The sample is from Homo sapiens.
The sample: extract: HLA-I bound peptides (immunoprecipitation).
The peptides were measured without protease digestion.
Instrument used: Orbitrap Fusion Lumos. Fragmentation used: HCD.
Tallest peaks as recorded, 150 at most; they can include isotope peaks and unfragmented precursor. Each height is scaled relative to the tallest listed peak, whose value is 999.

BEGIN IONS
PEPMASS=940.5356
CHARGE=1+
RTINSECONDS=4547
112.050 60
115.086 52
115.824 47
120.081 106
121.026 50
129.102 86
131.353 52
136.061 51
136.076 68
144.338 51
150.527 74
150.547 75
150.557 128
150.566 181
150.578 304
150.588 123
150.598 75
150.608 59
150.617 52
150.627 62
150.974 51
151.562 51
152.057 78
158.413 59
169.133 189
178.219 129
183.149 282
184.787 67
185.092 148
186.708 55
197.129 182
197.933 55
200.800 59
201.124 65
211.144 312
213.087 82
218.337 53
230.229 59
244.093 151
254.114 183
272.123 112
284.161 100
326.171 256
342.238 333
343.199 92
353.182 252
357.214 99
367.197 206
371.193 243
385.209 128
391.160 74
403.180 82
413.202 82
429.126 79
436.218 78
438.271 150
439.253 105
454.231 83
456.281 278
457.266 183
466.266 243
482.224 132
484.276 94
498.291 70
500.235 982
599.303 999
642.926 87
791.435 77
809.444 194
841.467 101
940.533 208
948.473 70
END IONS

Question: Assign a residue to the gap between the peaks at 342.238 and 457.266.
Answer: The step is 115.028; aspartate (D) has residue mass 115.027 and matches it.

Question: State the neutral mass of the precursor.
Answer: The calculation (m/z − 1.00728) × 1 returns 939.528 Da.

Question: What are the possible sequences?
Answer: VPSSIDPIL
Reliability: secure
Also possible: none close

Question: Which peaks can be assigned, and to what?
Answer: 342.238 is y3+ +PIL | 457.266 is y4+ +D | 841.467 is y8+ | 197.129 is b2+ +VP | 284.161 is b3+ +S | 371.193 is b4+ +S | 484.276 is b5+ +I | 599.303 is b6+ +D | 809.444 is b8+ +PI | 439.253 is y4-H2O+ | 353.182 is b4-H2O+ | 466.266 is b5-H2O+ | 791.435 is b8-H2O+ | 169.133 is a2+ | 343.199 is a4+ | 456.281 is a5+ | 940.533 is p+ | 254.114 is PSS-H2O internal | 272.123 is PSS internal | 326.171 is IDP internal | 385.209 is PSSI internal | 403.180 is SSID internal | 413.202 is SIDP internal | 500.235 is PSSID internal

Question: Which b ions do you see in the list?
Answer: b2, b3, b4, b5, b6 and b8.

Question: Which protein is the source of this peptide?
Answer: Tyrosine-protein phosphatase non-receptor type 22 (PTPN22, Q9Y2R2), residues 198 to 206.

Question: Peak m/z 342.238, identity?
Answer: m/z 342.238: y3+, the last 3 residues (PIL), charge 1+.